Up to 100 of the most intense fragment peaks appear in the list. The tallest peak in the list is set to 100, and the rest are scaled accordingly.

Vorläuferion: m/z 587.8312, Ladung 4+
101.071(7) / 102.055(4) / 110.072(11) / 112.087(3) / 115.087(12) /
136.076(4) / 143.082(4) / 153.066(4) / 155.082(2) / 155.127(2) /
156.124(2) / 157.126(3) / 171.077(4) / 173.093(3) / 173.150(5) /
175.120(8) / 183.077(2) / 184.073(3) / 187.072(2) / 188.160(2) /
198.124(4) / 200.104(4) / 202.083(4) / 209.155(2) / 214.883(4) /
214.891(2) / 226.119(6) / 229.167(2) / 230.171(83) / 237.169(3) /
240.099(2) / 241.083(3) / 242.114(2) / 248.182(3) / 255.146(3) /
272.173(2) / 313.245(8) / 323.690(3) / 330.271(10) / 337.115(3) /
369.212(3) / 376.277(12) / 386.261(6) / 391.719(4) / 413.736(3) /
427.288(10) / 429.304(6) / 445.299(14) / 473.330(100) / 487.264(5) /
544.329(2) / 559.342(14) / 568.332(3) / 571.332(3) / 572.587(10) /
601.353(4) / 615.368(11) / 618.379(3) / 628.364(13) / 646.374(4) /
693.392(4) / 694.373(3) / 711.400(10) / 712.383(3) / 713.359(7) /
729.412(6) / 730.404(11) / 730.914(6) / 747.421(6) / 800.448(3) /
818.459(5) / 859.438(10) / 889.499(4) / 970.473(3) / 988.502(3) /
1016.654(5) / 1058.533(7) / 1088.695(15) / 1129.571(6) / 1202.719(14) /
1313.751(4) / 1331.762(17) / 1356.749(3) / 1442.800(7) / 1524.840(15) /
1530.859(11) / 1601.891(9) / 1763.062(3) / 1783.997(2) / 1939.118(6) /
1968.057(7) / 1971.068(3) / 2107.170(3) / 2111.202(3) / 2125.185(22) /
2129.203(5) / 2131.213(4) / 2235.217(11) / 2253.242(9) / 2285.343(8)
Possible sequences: {"K(tmt)SNSTAAQEDAK(tmt)ADPK(tmt)": "fairly confident", "(tmt)-KSNSTAAQEDAK(tmt)ADPK(tmt)": "doubtful"}
Elemental formula: C91[13C]12H173N24[15N]3O34 | Monoisotopic mass: 2347.2952 Da | Error: +0.2 ppm | Explained intensity: 52% | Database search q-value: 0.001 | Residues the ladder does not order: K1-S2, D10-A11, K12-D14
Fragment ions, assuming the first: 101.07 imm(Q), 102.06 imm(E), 230.17 whole tag, 237.17 y2^2, 323.69 b4^2, 330.27 a1, 376.28 y1, 427.29 b2-18, 445.30 b2, 473.33 y2, 544.33 int DAK(tmt), 559.34 b3, 571.33 y3-17, 615.37 int DAK(tmt)A, 618.38 a4, 628.36 b4-18, 646.37 b4, 729.41 b5-18, 747.42 b5, 800.45 b6-18, 818.46 b6, 889.50 b7, 1016.65 y5, 1129.57 b9-17, 1202.72 y7, 1313.75 y8-18, 1331.76 y8, 1442.80 y9-17, 1530.86 y10, 1601.89 y11

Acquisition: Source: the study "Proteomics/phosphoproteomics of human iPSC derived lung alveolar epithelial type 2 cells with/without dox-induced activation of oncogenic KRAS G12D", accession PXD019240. Sampled organism(s): Homo sapiens. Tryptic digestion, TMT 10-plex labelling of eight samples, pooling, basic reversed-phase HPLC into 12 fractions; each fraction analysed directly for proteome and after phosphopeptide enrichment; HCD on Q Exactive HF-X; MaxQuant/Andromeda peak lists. Sample details: strain: iPSC line with NKX2-1 GFP and SFTPC tdTomato reporters; material: iPSC-derived alveolar epithelial type 2 cells; genotype: doxycycline-inducible KRAS G12D in AAVS1; extract: whole proteome; tmt mix: doxycycline vs vehicle. Enzyme used for proteolysis: trypsin. The mass spectrometer used for acquisition was Q Exactive HF-X. The software merged each recognised isotope cluster into one peak at charge 1.